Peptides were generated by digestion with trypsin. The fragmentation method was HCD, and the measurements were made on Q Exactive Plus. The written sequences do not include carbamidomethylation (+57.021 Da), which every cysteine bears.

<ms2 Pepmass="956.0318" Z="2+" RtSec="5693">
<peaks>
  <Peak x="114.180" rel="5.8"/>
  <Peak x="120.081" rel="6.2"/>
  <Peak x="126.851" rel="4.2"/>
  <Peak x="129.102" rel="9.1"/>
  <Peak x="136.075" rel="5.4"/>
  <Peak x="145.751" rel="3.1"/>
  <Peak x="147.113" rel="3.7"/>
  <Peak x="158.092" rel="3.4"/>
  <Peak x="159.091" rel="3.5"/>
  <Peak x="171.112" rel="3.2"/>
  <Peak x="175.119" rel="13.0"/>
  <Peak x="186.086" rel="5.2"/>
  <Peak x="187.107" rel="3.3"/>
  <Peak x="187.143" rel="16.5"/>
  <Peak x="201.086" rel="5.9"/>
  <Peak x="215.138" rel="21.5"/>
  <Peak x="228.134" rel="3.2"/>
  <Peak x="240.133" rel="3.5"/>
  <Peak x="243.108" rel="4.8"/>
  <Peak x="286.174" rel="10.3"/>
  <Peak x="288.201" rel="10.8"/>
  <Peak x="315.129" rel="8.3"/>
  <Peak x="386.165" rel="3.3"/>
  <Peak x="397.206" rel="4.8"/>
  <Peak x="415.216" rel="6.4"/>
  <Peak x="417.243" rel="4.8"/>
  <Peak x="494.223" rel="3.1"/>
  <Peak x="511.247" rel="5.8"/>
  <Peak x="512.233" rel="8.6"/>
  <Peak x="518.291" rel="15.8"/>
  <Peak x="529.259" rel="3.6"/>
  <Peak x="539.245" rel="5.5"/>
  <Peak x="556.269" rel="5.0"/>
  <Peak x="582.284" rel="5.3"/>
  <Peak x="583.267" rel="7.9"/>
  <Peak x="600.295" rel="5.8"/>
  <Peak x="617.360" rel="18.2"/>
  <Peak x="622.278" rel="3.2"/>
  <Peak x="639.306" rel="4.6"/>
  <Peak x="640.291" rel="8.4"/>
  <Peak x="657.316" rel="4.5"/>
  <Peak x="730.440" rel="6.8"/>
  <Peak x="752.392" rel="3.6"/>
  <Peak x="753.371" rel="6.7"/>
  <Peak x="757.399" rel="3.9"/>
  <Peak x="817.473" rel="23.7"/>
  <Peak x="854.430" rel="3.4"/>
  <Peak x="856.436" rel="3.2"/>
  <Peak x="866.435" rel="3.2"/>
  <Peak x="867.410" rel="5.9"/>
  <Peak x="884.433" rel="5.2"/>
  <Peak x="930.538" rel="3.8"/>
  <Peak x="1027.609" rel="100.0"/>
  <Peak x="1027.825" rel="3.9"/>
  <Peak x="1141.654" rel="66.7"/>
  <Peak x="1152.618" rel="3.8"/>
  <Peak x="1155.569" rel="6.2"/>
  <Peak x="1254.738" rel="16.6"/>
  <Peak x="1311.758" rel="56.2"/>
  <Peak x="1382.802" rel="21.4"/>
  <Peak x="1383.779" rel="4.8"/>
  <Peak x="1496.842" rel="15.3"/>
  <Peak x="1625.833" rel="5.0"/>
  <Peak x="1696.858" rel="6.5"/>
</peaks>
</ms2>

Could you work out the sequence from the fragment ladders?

Precursor record: m/z 956.0318 | charge 2+ | neutral mass 1910.049 Da.

In the y series, reading runs from the C-terminus and begins at water plus a proton (19.018):
y1 175.119: +156.101 = R
y2 288.201: +113.082 = L/I
y3 417.243: +129.042 = E
y4 518.291: +101.048 = T
y5 617.360: +99.069 = V
y6 730.440: +113.080 = L/I
y7 817.473: +87.033 = S
y9 1027.609: +210.136 = a gap consistent with L/I + P
y10 1141.654: +114.045 = N
y11 1254.738: +113.084 = L/I
y12 1311.758: +57.020 = G
y13 1382.802: +71.044 = A
y14 1496.842: +114.040 = N
Subtract the last y ion from the whole peptide (MH+): 414.21 = a gap, left open

b series, N-terminal residue first, counted from a proton (1.007):
b2 215.138: +214.131 = a gap consistent with L/I + T
b3 286.174: +71.036 = A
b4 415.216: +129.042 = E
b5 529.259: +114.043 = N
b6 600.295: +71.036 = A
b7 657.316: +57.021 = G
b9 884.433: +227.117 = a gap consistent with L/I + N, or Q + V

That gives [214.131 Da]AENAGLN[210.136 Da]SLVTELR; these steps do not settle the rest. Each L may be isoleucine.

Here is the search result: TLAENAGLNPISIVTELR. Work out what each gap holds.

TL accounts for the 214.131 gap (calc. 214.132).
PI accounts for the 210.136 gap (calc. 210.137).
Whole peptide: calculated 1910.047 Da, measured 1910.049.

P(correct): 0.99
Fragment ions: 1027.609 y(9), 1141.654 y(10), 1311.758 y(12), 817.473 y(7), 215.138 b(2), 1382.802 y(13), 617.360 y(5), 1254.738 y(11), 187.143 a(2), 518.291 y(4), 1496.842 y(14), 175.119 y(1), 288.201 y(2), 286.174 b(3), 512.233 b(5)-NH3, 640.291 b(7)-NH3, 315.129 int(AEN), 583.267 b(6)-NH3, 730.440 y(6), 753.371 b(8)-NH3, 415.216 b(4), 867.410 b(9)-NH3, 201.086 int(AE), 600.295 b(6), 511.247 b(5)-H2O, 582.284 b(6)-H2O, 186.086 int(NA), 884.433 b(9), 397.206 b(4)-H2O, 417.243 y(3), 243.108 int(NAG), 639.306 b(7)-H2O, 657.316 b(7), 529.259 b(5), 752.392 b(8)-H2O, 158.092 y(1)-NH3, 386.165 int(AENA), 866.435 b(9)-H2O, 171.112 int(GL), 228.134 int(LN)